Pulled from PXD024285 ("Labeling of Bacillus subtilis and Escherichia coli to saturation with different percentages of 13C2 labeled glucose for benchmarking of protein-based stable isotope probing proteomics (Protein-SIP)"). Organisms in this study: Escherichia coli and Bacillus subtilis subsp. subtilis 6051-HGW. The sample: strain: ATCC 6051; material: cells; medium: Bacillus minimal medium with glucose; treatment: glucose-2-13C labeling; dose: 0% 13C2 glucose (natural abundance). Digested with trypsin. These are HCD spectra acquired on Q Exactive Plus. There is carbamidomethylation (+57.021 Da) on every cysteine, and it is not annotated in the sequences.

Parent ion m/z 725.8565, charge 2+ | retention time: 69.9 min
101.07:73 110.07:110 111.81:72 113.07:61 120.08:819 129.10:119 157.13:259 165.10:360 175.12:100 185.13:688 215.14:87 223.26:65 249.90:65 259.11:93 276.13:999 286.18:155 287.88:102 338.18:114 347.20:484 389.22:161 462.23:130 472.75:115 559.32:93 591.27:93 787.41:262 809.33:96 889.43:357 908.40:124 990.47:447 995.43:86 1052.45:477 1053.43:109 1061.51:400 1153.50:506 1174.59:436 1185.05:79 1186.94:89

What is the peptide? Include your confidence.
IAITGSVESMEDAK
How sure: firm

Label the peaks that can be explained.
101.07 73 ?
110.07 110 ?
111.81 72 ?
113.07 61 ?
120.08 819 ?
129.10 119 y(1)-H2O+
157.13 259 a(2)+
165.10 360 ?
175.12 100 ?
185.13 688 b(2)+
215.14 87 ?
223.26 65 ?
249.90 65 ?
259.11 93 ?
276.13 999 ?
286.18 155 internal-AIT
287.88 102 ?
338.18 114 ?
347.20 484 ?
389.22 161 ?
462.23 130 ?
472.75 115 ?
559.32 93 ?
591.27 93 ?
787.41 262 ?
809.33 96 y(7)+
889.43 357 ?
908.40 124 y(8)+
990.47 447 ?
995.43 86 y(9)+
1052.45 477 y(10)+
1053.43 109 ?
1061.51 400 ?
1153.50 506 y(11)+
1174.59 436 ?
1185.05 79 ?
1186.94 89 ?